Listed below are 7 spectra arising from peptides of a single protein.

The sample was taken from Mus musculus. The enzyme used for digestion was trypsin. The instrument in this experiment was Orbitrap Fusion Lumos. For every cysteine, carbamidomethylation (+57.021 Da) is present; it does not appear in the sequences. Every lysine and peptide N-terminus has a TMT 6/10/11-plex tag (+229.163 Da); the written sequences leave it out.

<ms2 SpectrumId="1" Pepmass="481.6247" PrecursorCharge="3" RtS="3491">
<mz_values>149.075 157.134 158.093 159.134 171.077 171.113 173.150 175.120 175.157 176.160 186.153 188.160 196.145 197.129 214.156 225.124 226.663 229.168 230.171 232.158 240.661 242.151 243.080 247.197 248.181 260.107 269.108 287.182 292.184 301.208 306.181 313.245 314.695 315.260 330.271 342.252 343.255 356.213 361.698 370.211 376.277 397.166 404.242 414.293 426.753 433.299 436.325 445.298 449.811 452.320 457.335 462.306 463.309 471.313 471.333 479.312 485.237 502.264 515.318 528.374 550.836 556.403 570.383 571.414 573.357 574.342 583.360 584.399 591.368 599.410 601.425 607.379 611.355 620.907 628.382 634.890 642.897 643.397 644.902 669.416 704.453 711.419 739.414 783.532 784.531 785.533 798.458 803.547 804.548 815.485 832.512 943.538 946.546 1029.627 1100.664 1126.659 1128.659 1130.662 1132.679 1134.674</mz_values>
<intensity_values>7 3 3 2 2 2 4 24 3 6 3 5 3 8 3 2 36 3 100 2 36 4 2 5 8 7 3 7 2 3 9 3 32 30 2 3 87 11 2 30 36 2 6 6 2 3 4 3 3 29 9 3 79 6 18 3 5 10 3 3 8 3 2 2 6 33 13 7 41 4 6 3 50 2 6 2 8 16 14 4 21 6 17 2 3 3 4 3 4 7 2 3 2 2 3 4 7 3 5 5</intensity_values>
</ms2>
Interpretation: LHMQLQSK
ID confidence: 0.99
Labelled peaks: 214.156: internal-QL-28, 230.171: intact tag, 232.158: y2^2+, 240.661: b2^2+, 242.151: internal-QL, 260.107: internal-MQ, 269.108: internal-HM, 287.182: y3-18^2+, 306.181: b3^2+, 315.260: a1, 343.255: b1, 361.698: b4-17^2+, 370.211: b4^2+, 376.277: y1, 397.166: internal-HMQ, 426.753: b5^2+, 445.298: y2-18, 452.320: a2, 462.306: b2-18, 463.309: y2, 573.357: y3-18, 574.342: y3-17, 583.360: a3, 591.368: y3, 611.355: b3, 704.453: y4, 711.419: a4, 739.414: b4, 815.485: y5-17, 832.512: y5
Probable second peptide in the scan: LAGLKPTER (3+, m/z 481.64): 175.120: y1, 414.293: b2, 471.313: b3, 502.264: y4, 584.399: b4, 1029.627: y7, 1100.664: y8

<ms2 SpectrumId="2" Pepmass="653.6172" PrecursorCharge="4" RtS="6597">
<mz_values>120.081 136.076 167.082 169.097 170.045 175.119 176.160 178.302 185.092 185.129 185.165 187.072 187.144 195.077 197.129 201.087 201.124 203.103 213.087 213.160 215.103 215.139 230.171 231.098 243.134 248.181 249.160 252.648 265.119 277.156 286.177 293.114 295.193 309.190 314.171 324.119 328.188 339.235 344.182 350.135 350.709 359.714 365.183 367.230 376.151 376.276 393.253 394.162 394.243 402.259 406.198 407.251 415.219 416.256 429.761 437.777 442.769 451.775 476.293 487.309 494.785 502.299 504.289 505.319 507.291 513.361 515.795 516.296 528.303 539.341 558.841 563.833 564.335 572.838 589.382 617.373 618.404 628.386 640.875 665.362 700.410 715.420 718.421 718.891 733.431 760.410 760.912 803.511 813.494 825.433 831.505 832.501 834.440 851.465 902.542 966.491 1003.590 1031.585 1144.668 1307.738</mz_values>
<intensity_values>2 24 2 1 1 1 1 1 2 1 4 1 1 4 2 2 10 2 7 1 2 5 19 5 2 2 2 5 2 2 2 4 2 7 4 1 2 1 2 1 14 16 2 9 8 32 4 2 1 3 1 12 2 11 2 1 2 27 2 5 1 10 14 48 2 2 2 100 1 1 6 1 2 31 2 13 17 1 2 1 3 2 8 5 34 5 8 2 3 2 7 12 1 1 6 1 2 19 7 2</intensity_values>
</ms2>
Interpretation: HHITIAEIYETELVDIEK
ID confidence: 0.99
Labelled peaks: 136.076: Y immonium, 185.129: internal-IA, 185.165: internal-LV-28, 187.144: internal-IT-28, 197.129: internal-IT-18, 201.087: internal-AE, 203.103: internal-ET-28, 213.087: internal-ET-18, 213.160: internal-LV, 215.103: internal-VD, 215.139: internal-IT, 230.171: intact tag, 231.098: internal-ET, 243.134: internal-EI, 249.160: internal-IY-28, 252.648: b2^2+, 265.119: internal-YE-28, 277.156: internal-IY, 286.177: internal-TIA, 293.114: internal-YE, 309.190: b3^2+, 314.171: internal-IAE, 328.188: internal-LVD, 339.235: a1, 344.182: internal-TEL, 350.709: b4-18^2+, 359.714: b4^2+, 367.230: b1, 376.151: internal-YET-18, 376.276: y1, 394.162: internal-YET, 406.198: internal-EIY, 407.251: b5-18^2+, 415.219: internal-TIAE, 416.256: b5^2+, 442.769: b6-18^2+, 451.775: b6^2+, 476.293: a2, 487.309: y2-18, 504.289: b2, 505.319: y2, 507.291: b7-18^2+, 516.296: b7^2+, 563.833: b8-18^2+, 564.335: b8-18^2+ iso1, 572.838: b8^2+, 589.382: a3, 617.373: b3, 618.404: y3, 700.410: b4-18, 715.420: y4-18, 718.421: b4, 718.891: b10^2+, 733.431: y4, 760.410: b11-18^2+, 760.912: b11-18^2+ iso1, 803.511: a5, 813.494: b5-18, 831.505: b5, 832.501: y5, 902.542: b6, 1003.590: a7, 1031.585: b7, 1144.668: b8, 1307.738: b9

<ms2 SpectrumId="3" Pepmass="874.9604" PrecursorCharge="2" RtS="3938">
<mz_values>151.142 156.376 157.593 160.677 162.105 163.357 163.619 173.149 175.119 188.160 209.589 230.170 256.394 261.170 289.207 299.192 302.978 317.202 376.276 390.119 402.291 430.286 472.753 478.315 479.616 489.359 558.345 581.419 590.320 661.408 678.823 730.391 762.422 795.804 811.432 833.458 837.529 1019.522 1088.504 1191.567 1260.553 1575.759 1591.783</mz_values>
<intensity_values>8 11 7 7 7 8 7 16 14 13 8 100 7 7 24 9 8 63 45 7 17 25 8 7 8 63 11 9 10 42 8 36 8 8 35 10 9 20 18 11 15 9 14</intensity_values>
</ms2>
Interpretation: SIQGDGEGDGDLK
ID confidence: 0.99
Labelled peaks: 230.170: intact tag, 289.207: a1, 317.202: b1, 376.276: y1, 402.291: a2, 430.286: b2, 472.753: y7-18^2+, 489.359: y2, 558.345: b3, 661.408: y4, 730.391: b5, 833.458: y6, 1019.522: y8, 1088.504: b9, 1191.567: y10, 1260.553: b11

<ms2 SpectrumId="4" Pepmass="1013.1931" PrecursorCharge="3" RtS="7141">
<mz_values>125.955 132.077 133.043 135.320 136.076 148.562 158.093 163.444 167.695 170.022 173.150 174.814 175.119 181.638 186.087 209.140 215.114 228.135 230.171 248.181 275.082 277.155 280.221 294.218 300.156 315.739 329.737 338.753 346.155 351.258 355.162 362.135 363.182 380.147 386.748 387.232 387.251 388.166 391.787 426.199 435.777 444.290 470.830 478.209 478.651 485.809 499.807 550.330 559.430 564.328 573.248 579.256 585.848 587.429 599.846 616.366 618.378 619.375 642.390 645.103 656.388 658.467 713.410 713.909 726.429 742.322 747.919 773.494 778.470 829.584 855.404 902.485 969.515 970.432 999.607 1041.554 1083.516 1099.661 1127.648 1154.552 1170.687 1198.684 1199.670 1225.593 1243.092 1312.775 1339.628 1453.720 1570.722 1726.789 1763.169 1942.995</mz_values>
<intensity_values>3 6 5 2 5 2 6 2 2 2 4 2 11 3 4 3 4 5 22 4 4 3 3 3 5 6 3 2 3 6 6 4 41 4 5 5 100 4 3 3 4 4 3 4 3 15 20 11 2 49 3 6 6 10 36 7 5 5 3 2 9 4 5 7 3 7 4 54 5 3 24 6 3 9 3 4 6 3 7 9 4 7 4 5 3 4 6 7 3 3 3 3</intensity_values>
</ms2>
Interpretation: KADPQEAINCLNAAIDIYTDMGR
ID confidence: 0.99
Labelled peaks: 133.043: C(cam) immonium, 136.076: Y immonium, 158.093: y1-17, 175.119: y1, 186.087: internal-NA, 215.114: y2-17, 228.135: internal-IN, 230.171: intact tag, 275.082: internal-NC, 277.155: internal-IY, 294.218: b1^2+, 300.156: internal-AID, 329.737: b2^2+, 346.155: y3-17, 355.162: internal-PQE, 362.135: internal-YTD-18, 363.182: y3, 380.147: internal-YTD, 387.251: b3^2+, 388.166: internal-INC, 426.199: internal-PQEA, 435.777: b4^2+, 478.209: y4, 499.807: b5^2+, 559.430: a1, 564.328: b6^2+, 579.256: y5, 587.429: b1, 599.846: b7^2+, 656.388: b8^2+, 658.467: b2, 713.410: b9^2+, 713.909: b9^2+ iso1, 742.322: y6, 773.494: b3, 855.404: y7, 969.515: b14-17^2+, 970.432: y8, 1083.516: y9, 1127.648: b6, 1154.552: y10, 1170.687: a7, 1198.684: b7, 1225.593: y11, 1339.628: y12, 1726.789: y15

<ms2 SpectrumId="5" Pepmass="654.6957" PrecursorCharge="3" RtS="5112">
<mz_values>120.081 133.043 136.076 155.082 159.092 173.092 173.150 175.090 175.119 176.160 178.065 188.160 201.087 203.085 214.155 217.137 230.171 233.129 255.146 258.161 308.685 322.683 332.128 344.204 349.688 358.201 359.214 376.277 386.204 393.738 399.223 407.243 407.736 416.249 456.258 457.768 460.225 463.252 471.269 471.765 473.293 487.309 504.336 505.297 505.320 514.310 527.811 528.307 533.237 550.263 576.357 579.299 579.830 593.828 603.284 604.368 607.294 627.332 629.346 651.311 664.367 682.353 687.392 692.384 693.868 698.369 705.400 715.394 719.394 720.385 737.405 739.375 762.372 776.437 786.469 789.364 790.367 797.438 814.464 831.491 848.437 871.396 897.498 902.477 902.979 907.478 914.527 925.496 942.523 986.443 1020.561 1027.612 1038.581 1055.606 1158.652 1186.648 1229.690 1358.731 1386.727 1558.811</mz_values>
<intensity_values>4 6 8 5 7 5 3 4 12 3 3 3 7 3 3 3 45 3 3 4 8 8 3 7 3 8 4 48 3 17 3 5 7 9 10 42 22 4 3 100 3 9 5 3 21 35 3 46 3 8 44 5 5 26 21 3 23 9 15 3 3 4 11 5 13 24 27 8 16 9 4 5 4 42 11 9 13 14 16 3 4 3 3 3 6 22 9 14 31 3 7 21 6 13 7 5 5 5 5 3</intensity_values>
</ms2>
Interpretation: EREAVQLMAEAEK
ID confidence: 0.99
Labelled peaks: 173.092: internal-EA-28, 175.090: internal-MA-28, 201.087: internal-EA, 203.085: internal-MA, 230.171: intact tag, 258.161: b2^2+, 322.683: b3^2+, 332.128: internal-MAE, 349.688: b4-17^2+, 358.201: b4^2+, 359.214: b1, 376.277: y1, 399.223: b5-17^2+, 407.736: b5^2+, 456.258: internal-REAV, 463.252: b6-17^2+, 471.765: b6^2+, 487.309: y2-18, 505.320: y2, 528.307: b7^2+, 576.357: y3, 593.828: b8^2+, 627.332: b3-17, 629.346: b9^2+, 687.392: y4-18, 693.868: b10^2+, 698.369: b4-17, 705.400: y4, 715.394: b4, 720.385: b11-18^2+, 776.437: y5, 786.469: a5, 797.438: b5-17, 814.464: b5, 907.478: y6, 914.527: a6, 925.496: b6-17, 942.523: b6, 1020.561: y7, 1027.612: a7, 1038.581: b7-17, 1055.606: b7, 1158.652: a8, 1186.648: b8, 1229.690: y9-18, 1358.731: a10, 1386.727: b10
Probable second peptide in the scan: DDFLQQNGYTPYDR (3+, m/z 654.32): 175.119: y1, 460.225: b2, 550.263: y4, 607.294: b3, 651.311: y5, 848.437: b5, 871.396: y7

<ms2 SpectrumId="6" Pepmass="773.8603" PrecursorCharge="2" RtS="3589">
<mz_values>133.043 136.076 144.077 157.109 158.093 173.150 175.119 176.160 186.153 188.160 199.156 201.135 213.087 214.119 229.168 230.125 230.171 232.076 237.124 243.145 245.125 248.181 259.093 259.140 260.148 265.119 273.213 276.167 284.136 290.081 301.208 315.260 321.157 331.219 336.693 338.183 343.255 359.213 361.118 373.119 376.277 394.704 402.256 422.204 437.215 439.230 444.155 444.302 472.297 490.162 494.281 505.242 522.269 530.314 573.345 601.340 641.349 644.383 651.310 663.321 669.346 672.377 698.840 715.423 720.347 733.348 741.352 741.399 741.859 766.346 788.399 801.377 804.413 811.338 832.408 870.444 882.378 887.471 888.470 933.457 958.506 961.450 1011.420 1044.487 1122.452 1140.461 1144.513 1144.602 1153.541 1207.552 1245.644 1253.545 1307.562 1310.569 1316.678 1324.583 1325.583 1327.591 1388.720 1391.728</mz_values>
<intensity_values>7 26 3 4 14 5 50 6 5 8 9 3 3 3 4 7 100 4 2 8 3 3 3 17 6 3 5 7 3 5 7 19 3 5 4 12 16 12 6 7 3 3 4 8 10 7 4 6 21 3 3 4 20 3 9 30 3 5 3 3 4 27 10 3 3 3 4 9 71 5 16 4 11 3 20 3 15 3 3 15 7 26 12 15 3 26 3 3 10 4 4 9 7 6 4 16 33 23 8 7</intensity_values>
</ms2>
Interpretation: IEEACEM[Oxidation]YTR
ID confidence: 0.99
Labelled peaks: 133.043: C(cam) immonium, 136.076: Y immonium, 157.109: y1-18, 158.093: y1-17, 175.119: y1, 230.171: intact tag, 259.140: y2-17, 276.167: y2, 315.260: a1, 343.255: b1, 361.118: internal-EAC, 422.204: y3-17, 439.230: y3, 444.302: a2, 472.297: b2, 490.162: internal-EEAC, 522.269: y4-64, 573.345: a3, 601.340: b3, 644.383: a4, 651.310: y5-64, 672.377: b4, 741.859: p-64^2+, 804.413: a5, 811.338: y6-64, 832.408: b5, 882.378: y7-64, 933.457: a6, 961.450: b6, 1011.420: y8-64, 1044.487: b7-64, 1140.461: y9-64, 1207.552: b8-64, 1253.545: b8-18
Probable second peptide in the scan: ATQEEVAVNVTR (2+, m/z 773.43): 402.256: b2, 530.314: b3, 788.399: b5, 887.471: b6, 958.506: b7, 1144.602: y10, 1245.644: y11

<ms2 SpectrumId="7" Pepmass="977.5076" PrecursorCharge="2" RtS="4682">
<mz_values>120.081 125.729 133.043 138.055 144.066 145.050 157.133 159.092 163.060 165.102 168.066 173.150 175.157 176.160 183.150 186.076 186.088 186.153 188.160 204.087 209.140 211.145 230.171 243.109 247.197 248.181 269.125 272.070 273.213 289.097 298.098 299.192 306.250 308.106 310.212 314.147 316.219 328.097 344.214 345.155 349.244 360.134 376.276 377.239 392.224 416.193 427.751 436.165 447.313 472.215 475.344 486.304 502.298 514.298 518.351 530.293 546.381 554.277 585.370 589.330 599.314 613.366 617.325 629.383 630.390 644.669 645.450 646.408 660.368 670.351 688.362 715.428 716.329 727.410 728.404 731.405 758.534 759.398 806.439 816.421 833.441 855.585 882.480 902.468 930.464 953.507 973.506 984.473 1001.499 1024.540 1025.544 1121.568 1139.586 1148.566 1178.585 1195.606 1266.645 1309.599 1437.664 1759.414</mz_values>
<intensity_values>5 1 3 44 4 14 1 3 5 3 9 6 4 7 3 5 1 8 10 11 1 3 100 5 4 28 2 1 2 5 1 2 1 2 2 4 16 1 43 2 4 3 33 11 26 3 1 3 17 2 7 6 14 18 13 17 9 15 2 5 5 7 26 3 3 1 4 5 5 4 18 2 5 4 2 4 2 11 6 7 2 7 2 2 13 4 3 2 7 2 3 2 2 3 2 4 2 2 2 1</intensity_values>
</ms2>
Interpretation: NWSAAGNAFCQAAK
ID confidence: 0.99
Labelled peaks: 120.081: F immonium, 133.043: C(cam) immonium, 159.092: W immonium, 230.171: intact tag, 243.109: internal-AGN, 314.147: internal-AAGN, 316.219: a1, 344.214: b1, 345.155: internal-WSA, 360.134: internal-CQA, 376.276: y1, 416.193: internal-WSAA, 436.165: internal-FCQ, 447.313: y2, 502.298: a2, 518.351: y3, 530.293: b2, 589.330: a3, 599.314: b3-18, 617.325: b3, 629.383: y4-17, 646.408: y4, 660.368: a4, 670.351: b4-18, 688.362: b4, 731.405: a5, 759.398: b5, 806.439: y5, 816.421: b6, 902.468: a7, 930.464: b7, 953.507: y6, 973.506: a8, 984.473: b8-17, 1001.499: b8, 1024.540: y7, 1025.544: y7 iso1, 1121.568: y8-17, 1148.566: b9, 1178.585: y9-17, 1195.606: y9, 1266.645: y10

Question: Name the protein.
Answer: Beta-soluble NSF attachment protein (Napb, P28663).

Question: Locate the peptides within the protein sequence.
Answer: EREAVQLMAEAEK (7-19), IEEACEMYTR (38-47), NWSAAGNAFCQAAK (57-70), LHMQLQSK (71-78), KADPQEAINCLNAAIDIYTDMGR (94-116), HHITIAEIYETELVDIEK (123-140), SIQGDGEGDGDLK (286-298).

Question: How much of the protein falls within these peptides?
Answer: They cover 33% of the protein, 99 of its 298 residues.